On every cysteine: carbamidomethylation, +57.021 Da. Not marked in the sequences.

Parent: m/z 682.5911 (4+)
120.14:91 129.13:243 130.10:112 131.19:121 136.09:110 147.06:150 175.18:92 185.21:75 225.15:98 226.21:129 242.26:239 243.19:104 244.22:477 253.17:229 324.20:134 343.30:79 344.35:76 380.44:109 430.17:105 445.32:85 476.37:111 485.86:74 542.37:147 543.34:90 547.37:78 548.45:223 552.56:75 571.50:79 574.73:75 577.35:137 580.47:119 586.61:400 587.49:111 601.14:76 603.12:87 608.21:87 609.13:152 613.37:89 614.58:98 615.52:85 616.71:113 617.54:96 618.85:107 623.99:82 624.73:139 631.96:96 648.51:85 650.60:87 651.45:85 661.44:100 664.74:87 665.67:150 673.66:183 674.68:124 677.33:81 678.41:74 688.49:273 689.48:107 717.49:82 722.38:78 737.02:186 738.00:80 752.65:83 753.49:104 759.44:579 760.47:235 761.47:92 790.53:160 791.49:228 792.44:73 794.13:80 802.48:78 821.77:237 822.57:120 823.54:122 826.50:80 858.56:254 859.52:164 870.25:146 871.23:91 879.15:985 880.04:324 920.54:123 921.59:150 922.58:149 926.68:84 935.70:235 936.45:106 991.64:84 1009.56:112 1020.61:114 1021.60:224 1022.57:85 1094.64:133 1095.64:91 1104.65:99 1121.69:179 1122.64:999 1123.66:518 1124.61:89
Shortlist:
1. DHAGPEDADRHVGDLGNIVAGADKVAK	99%
Mods: none | Formula: C114H183N37O41 | Calculated mass: 2726.3372 Da | Error: -0.7 ppm | Matched intensity: 30% | Cleavages seen: 10 of 26 | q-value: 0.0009 | Source protein: Superoxide dismutase [Cu-Zn] (A0A913WXK9) | Residues: 67-93 | Protein's organism: Exaiptasia diaphana | Neutral mass: 2726.335 Da | Order not shown by the fragments: D1-H2, G4-D7, A8-D14, L15-N17, G21-D23, K24-A26
Peak annotations: 147.06 -> y1 | 445.32 -> y4 | 688.49 -> y7 | 759.44 -> y8 | 858.56 -> y9 | 802.48 -> y24(3+) | 253.17 -> b2 | 324.20 -> b3 | 722.38 -> b7 | 737.02 -> b14(2+) | 879.15 -> b17(2+) | 586.61 -> b17(3+) | 935.70 -> b18(2+) | 1020.61 -> b20(2+) | 129.13 -> y1-18 | 225.15 -> a2 | 689.48 -> y7 iso1 | 760.47 -> y8 iso1 | 859.52 -> y9 iso1

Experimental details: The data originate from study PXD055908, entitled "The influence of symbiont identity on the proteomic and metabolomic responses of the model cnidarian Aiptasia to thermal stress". Organism: Exaiptasia diaphana. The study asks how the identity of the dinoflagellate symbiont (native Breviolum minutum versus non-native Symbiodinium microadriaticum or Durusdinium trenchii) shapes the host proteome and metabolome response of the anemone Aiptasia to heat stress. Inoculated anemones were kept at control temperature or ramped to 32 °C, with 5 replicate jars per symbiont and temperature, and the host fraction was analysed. Sample conditions: material: host tissue fraction (symbionts removed). Proteolysis: trypsin. Acquired on Orbitrap Fusion Lumos with HCD. Low-resolution MS/MS; allow 0.5 m/z on fragment masses.